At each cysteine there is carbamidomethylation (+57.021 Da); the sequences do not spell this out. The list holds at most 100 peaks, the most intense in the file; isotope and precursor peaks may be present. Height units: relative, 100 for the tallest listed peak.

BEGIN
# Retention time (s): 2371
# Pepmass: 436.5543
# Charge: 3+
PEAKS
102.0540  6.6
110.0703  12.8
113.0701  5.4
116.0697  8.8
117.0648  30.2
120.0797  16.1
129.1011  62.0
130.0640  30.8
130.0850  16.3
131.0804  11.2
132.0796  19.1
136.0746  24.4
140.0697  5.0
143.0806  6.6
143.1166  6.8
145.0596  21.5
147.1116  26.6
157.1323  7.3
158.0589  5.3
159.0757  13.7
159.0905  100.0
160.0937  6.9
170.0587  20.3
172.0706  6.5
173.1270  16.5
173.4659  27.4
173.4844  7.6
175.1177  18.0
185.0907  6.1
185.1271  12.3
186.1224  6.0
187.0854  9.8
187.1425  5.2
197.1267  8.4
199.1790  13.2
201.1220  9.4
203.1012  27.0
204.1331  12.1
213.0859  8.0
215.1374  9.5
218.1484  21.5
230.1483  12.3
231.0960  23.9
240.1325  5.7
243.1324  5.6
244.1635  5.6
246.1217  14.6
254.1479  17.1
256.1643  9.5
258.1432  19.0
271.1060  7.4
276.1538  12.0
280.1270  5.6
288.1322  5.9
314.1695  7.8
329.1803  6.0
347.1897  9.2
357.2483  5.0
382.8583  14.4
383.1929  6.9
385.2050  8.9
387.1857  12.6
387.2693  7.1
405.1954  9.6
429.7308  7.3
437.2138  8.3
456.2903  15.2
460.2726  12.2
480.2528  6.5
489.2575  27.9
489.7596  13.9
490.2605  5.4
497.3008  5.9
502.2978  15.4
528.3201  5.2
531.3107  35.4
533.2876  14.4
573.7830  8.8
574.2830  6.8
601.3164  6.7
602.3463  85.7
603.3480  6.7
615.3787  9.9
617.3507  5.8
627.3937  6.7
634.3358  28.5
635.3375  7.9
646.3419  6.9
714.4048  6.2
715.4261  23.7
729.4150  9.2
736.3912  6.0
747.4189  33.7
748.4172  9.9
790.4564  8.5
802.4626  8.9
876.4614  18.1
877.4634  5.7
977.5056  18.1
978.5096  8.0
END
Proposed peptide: GSWTELTKEEK (prob. 0.99)
Modified residues: none
Theoretical neutral mass: 1306.6405 Da
Error: +0.4 ppm
Cleavages seen: 9 of 10
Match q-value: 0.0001
From protein: Cytochrome c oxidase subunit 4 (H4Q32_020057, A0ABQ8LGK2)
Residues the ladder does not order: G1-S2
Peaks accounted for: {"102.0540": "imm. E", "117.0648": "a(2)", "129.1011": "y(1)-H2O", "130.0850": "y(1)-NH3", "145.0596": "b(2)", "147.1116": "y(1)", "159.0905": "imm. W", "160.0937": "imm. W isotope", "203.1012": "y(3) 2+", "258.1432": "y(2)-H2O", "276.1538": "y(2)", "387.1857": "y(3)-H2O", "405.1954": "y(3)", "429.7308": "y(7)-H2O 2+", "480.2528": "y(8)-H2O 2+", "489.2575": "y(8) 2+", "489.7596": "y(8) 2+ isotope", "490.2605": "y(8) 2+ 2nd isotope", "533.2876": "y(4)", "573.7830": "y(9)-NH3 2+", "574.2830": "y(9)-NH3 2+ isotope", "634.3358": "y(5)", "635.3375": "y(5) isotope", "729.4150": "y(6)-H2O", "747.4189": "y(6)", "748.4172": "y(6) isotope", "876.4614": "y(7)", "877.4634": "y(7) isotope", "977.5056": "y(8)", "978.5096": "y(8) isotope"}
Probable co-eluting peptide: ASIAALEAK (2+), giving b(2) 159.0757, y(2) 218.1484, y(3) 347.1897, y(4) 460.2726, y(5) 531.3107, y(6) 602.3463, y(7) 715.4261, y(8) 802.4626

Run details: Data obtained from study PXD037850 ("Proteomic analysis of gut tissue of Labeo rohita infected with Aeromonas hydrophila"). organism=Labeo rohita. The digestion used trypsin. For these measurements the instrument was Orbitrap Fusion and fragmentation was done by HCD.